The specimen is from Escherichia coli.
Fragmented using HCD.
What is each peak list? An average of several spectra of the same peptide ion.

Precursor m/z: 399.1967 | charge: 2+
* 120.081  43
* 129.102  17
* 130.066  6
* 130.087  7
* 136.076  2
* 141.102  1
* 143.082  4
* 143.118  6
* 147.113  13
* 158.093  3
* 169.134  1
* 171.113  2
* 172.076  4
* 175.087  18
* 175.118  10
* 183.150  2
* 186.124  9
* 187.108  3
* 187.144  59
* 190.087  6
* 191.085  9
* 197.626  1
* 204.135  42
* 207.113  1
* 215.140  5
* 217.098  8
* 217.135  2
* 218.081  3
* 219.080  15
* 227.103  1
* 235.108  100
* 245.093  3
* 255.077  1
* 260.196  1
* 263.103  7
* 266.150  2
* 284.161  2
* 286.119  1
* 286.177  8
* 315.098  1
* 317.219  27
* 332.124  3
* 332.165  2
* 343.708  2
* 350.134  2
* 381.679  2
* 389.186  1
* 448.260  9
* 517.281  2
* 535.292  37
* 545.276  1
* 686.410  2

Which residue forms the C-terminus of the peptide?
Lysine, i.e. K.

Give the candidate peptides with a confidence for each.
DFSMLGK
Confidence in the match: 99%

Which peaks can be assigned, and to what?
a2 (235.108), imm F (120.081), y2 (204.135), y5 (535.292), y3 (317.219), y1-H2O (129.102), int SM (219.080), y1 (147.113), int SM-CO (191.085), y4 (448.260), y2-H2O (186.124), y1-NH3 (130.087), b2 (263.103), int LG-CO (143.118), b3-H2O (332.124), b2-H2O (245.093), y2-NH3 (187.108), int SML (332.165), b3 (350.134), int LG (171.113), y5-H2O (517.281), int SMLG (389.186)

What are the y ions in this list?
y1, y2, y3, y4 and y5.

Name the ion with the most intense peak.
m/z: 235.108 | Ion: a2 | Description: the first 2 residues (DF), charge 1+, minus CO